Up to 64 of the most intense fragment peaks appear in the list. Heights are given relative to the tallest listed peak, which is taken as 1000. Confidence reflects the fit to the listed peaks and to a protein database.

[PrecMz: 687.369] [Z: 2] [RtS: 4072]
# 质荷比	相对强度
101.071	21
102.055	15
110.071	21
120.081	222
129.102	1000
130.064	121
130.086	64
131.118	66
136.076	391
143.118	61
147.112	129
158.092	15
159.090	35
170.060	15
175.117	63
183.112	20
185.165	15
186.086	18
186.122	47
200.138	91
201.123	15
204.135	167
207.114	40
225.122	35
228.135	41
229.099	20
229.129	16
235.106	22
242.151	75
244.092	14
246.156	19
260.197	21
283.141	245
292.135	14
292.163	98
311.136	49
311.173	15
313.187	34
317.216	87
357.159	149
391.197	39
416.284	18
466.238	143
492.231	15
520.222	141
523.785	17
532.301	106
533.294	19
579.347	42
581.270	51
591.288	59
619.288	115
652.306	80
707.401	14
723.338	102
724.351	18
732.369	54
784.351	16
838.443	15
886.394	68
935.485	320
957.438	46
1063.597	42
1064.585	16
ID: FYKPMQYVLGK, 99%
Modified residues: none | Formula: C67H100N14O15S | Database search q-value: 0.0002 | From protein: rRNA biogenesis protein RRP5 (RRP5, Q05022) | Taxon: Saccharomyces cerevisiae | Neutral mass: 1372.723 Da | Order not fixed by the main ion series: F1-Y2
Fragment assignments: 101.071 -> immonium Q, 120.081 -> immonium F, 129.102 -> y1-H2O, 130.086 -> y1-NH3, 136.076 -> immonium Y, 147.112 -> y1, 186.122 -> y2-H2O, 204.135 -> y2, 283.141 -> a2, 311.136 -> b2, 317.216 -> y3, 357.159 -> internal PMQ, 391.197 -> internal QYV, 416.284 -> y4, 520.222 -> internal PMQY, 523.785 -> y9-NH3++, 532.301 -> y9++, 579.347 -> y5, 619.288 -> internal PMQYV, 707.401 -> y6, 732.369 -> internal PMQYVL, 838.443 -> y7, 935.485 -> y8, 1063.597 -> y9

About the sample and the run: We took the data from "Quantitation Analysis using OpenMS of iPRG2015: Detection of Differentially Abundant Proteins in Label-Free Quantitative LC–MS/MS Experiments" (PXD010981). The sample derives from Saccharomyces cerevisiae. Experimental condition: strain: S288c (ATCC 204508); material: tryptic digest of whole cells with spiked-in protein digests; spike-in mixture: sample 1. Proteolysis was carried out with trypsin. Acquisition: HCD on Q Exactive.